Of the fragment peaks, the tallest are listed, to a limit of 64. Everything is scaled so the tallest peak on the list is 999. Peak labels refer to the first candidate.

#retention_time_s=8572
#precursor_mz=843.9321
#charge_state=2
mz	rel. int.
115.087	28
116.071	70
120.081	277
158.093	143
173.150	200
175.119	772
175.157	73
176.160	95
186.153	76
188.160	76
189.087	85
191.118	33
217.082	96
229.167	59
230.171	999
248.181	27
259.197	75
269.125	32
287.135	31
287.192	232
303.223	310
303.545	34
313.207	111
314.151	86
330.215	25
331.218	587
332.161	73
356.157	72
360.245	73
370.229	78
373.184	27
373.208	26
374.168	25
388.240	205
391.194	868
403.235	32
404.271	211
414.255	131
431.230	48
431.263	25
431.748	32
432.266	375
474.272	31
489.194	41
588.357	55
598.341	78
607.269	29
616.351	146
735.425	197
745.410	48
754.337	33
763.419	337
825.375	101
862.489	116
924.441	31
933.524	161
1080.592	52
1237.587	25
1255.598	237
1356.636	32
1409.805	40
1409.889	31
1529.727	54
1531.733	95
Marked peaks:
175.119 → y1+ +R
391.194 → y3+ +SE
607.269 → y5+ +TD
754.337 → y6+ +F
825.375 → y7+ +A
924.441 → y8+ +V
1255.598 → y11+ +PSF
1356.636 → y12+ +T
331.218 → b1+ +(+229.16)-T
432.266 → b2+ +T
616.351 → b4+ +PS
763.419 → b5+ +F
862.489 → b6+ +V
933.524 → b7+ +A
1080.592 → b8+ +F
158.093 → y1-NH3+
287.135 → y2-NH3+
373.184 → y3-H2O+
374.168 → y3-NH3+
489.194 → y4-NH3+
1237.587 → y11-H2O+
414.255 → b2-H2O+
598.341 → b4-H2O+
745.410 → b5-H2O+
303.223 → a1+
404.271 → a2+
588.357 → a4+
735.425 → a5+
189.087 → internal-TD-CO
217.082 → internal-TD
314.151 → internal-PSF-H2O
332.161 → internal-PSF
431.230 → internal-PSFV
120.081 → immonium F
230.171 → cleaved tag
Proposed peptides:
- (+229.16)-TTPSFVAFTDSER (prob. 0.99)
Mods: a TMT 6/10/11-plex tag on the N-terminus
Molecular formula: C72[13C]4H116N17[15N]O25
Calculated mass: 1685.8464 Da
Precursor mass error: +2.0 ppm
Intensity explained: 77%
Backbone bonds with an ion: 9 of 12
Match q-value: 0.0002
Neutral mass: 1685.850 Da
Order taken from the database: P3-S4, T9-D10, S11-E12

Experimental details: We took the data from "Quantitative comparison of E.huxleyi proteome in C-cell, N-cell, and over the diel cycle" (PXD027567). The sample material stems from Emiliania huxleyi. The protease used was trypsin. Instrument: Q Exactive HF (fragmentation by HCD).